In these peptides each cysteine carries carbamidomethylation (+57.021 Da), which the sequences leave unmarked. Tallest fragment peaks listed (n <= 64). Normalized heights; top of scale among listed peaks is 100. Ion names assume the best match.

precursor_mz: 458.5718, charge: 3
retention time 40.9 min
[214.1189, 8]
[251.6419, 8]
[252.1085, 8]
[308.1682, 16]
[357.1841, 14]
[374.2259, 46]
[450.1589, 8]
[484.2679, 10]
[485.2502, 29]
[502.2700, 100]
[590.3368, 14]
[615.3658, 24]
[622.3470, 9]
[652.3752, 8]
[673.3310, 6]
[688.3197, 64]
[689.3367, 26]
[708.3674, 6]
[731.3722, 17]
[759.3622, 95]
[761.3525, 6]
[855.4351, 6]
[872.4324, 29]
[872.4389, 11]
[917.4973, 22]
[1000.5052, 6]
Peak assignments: y(4) = 502.2700, y(4)²⁺ = 251.6419, y(5) = 615.3658, b(6) = 688.3197, b(7) = 759.3622, b(8) = 872.4389, b(9) = 1000.5052, y(3)-NH3 = 357.1841, y(4)-H2O = 484.2679, y(4)-NH3 = 485.2502
Rank 1: KLDESDALQQAR [strong, 90%]
Modified residues: none
Formula: C56H96N18O22
Precursor error: -0.8 ppm
Share of listed intensity explained: 61%
Bonds covered: 4 of 11
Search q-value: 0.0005
Precursor neutral mass: 1372.694 Da

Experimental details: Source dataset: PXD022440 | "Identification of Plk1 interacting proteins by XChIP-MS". Species: Xenopus laevis. The study asks which chromatin-bound and nuclear proteins interact with Polo-like kinase 1 during unperturbed DNA replication in Xenopus egg extracts. Sperm nuclei replicated in extract for 15 or 60 minutes were cross-linked, their chromatin was sheared, and it was immunoprecipitated with anti-Plk1 or pre-immune control serum before shotgun proteomics. Recorded for this sample: material: chromatin immunoprecipitate from sperm nuclei replicated in egg extract; extract: formaldehyde cross-linked chromatin immunoprecipitation, in-gel tryptic digest. Proteolytic enzyme: trypsin. Spectra were acquired on TripleTOF 4600.